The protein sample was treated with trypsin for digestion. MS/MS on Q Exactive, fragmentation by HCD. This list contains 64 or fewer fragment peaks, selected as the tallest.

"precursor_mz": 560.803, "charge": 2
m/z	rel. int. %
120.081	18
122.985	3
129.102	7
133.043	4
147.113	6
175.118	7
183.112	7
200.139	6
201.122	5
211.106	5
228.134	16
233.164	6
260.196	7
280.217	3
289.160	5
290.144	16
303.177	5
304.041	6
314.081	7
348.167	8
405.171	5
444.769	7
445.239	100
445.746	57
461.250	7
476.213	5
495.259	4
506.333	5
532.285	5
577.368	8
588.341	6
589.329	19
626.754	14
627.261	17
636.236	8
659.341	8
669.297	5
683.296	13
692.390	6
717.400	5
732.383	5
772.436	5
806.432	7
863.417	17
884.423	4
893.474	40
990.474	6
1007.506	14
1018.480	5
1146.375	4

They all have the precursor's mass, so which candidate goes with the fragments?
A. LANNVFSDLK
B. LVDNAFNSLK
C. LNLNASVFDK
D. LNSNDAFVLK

Answer: D (LNSNDAFVLK).

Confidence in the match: near certain
Explained peaks: immonium F (120.081) | y1-H2O (129.102) | y1 (147.113) | a2 (200.139) | b2-NH3 (211.106) | b2 (228.134) | y2 (260.196) | y9-H2O(2+) (495.259) | y4 (506.333) | y5 (577.368) | y6 (692.390) | y7 (806.432) | y8 (893.474) | y9-NH3 (990.474) | y9 (1007.506)